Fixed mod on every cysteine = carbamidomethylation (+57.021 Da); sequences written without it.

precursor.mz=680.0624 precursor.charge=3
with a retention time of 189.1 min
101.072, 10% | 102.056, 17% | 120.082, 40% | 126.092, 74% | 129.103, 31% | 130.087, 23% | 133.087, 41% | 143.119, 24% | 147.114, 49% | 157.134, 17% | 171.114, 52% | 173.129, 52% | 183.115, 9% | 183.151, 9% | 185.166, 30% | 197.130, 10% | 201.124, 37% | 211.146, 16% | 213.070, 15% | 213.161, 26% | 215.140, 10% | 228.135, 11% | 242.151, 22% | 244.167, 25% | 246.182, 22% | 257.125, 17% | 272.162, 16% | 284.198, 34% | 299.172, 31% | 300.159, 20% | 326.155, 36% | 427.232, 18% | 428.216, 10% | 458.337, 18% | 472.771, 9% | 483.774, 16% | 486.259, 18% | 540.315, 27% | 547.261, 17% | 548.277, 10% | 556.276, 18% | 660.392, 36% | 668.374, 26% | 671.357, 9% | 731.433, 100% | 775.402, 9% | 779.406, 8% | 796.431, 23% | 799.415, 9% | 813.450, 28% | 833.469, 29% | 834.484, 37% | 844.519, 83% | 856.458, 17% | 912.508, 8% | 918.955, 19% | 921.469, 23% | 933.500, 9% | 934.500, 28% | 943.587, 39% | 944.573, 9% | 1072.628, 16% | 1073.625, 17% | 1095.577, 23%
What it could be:
1) VAGAQIQGAK[Acetyl]EVLASDLVVK 99%
Elemental formula: C90H156N24O29
Matched intensity: 63%
Backbone bonds with an ion: 16 of 19
Source protein: NAD(P) transhydrogenase, mitochondrial (NNT, Q13423)
Location: 108-127
Organism: Homo sapiens
Order not shown by the fragments: V1-A2, G8-A9, S15-D16
Explained peaks:
y1+	147.114
y2+	246.182
y3++	173.129
y4+	458.337
y6+	660.392
y7+	731.433
y8+	844.519
y9+	943.587
y10+	1072.628
b2+	171.114
b3+	228.135
b4+	299.172
b5+	427.232
b6+	540.315
b7+	668.374
b9+	796.431
b10++	483.774
b11+	1095.577
y1-H2O+	129.103
y1-NH3+	130.087
b9-NH3+	779.406
a2+	143.119
internal VL-CO	185.166
internal VL	213.161
internal QI	242.151
internal GAQ	257.125
internal LAS	272.162
internal VLA	284.198
internal GAK[Acetyl]E	428.216
immonium Q	101.072
immonium E	102.056
immonium K(ac)-NH3	126.092
y10+ isotope	1073.625

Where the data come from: Sample: Homo sapiens. Experimental condition: method: Q Exactive, LC-MS/MS. Cleaved with trypsin. Fragmentation = HCD.